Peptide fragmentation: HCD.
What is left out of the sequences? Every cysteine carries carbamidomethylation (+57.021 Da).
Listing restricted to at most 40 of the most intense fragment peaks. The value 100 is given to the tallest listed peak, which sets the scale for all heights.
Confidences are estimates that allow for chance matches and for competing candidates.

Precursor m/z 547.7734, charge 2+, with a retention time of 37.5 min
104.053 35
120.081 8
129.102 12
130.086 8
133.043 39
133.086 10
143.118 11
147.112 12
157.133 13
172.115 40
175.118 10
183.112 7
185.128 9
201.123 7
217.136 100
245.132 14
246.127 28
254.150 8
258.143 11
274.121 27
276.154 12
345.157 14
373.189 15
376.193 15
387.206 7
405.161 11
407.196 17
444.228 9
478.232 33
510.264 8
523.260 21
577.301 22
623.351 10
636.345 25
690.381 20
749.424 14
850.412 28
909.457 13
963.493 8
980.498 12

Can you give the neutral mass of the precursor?
1093.532 Da, i.e. (m/z − 1.00728) × 2.

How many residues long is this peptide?
9 amino acid residues.

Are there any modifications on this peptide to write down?
No, none to report.

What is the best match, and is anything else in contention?
1. MLCLVAMEK [99%]

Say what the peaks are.
y1 = 147.11 | y2 = 276.15 | y3 = 407.20 | y4 = 478.23 | y5 = 577.30 | y6 = 690.38 | y7 = 850.41 | y8 = 963.49 | b2 = 245.13 | b3 = 405.16 | y1-H2O = 129.10 | y1-NH3 = 130.09 | y2-H2O = 258.14 | a2 = 217.14 | int(LC-CO) = 246.13 | int(LC) = 274.12 | int(CLV) = 373.19 | int(LCL) = 387.21 | int(CLVA) = 444.23 | M immonium = 104.05 | C(cam) immonium = 133.04
Looks chimeric with: IACLLFGGSR [z=2] - y1 = 175.12 | b2 = 185.13 | b3 = 345.16 | y4 = 376.19 | y5 = 523.26 | y6 = 636.35 | y7 = 749.42 | y8 = 909.46 | y9 = 980.50